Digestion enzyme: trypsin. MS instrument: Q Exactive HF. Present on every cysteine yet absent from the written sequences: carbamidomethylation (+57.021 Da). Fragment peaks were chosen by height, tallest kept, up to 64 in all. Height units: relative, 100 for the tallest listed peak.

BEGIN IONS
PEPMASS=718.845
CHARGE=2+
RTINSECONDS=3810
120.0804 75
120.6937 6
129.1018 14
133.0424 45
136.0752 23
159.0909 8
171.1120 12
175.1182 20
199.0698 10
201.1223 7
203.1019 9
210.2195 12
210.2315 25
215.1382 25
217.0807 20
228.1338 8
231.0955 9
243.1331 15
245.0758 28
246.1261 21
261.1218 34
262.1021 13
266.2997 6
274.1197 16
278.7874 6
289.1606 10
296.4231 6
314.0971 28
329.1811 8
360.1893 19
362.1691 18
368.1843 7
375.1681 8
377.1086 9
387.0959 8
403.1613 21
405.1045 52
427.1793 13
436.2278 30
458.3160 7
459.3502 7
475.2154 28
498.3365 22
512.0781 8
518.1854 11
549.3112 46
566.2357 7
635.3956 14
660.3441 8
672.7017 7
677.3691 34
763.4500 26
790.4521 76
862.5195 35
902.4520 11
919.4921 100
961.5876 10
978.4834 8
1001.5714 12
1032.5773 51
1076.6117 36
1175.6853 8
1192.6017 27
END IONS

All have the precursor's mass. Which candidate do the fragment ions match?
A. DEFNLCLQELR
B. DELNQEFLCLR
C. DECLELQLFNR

C, i.e. DECLELQLFNR. Matched b and y ion counts: 3 for A, 3 for B and 12 for C.

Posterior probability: 0.99
Fragment annotation: 175.1182 y1, 289.1606 y2, 436.2278 y3, 549.3112 y4, 677.3691 y5, 790.4521 y6, 919.4921 y7, 1032.5773 y8, 1192.6017 y9, 245.0758 b2, 405.1045 b3, 518.1854 b4, 660.3441 y5-NH3, 387.0959 b3-H2O, 217.0807 a2, 377.1086 a3, 215.1382 int LE-CO, 243.1331 int LE, 246.1261 int CL-CO, 274.1197 int CL, 403.1613 int ECL, 120.0804 immonium F, 133.0424 immonium C(cam)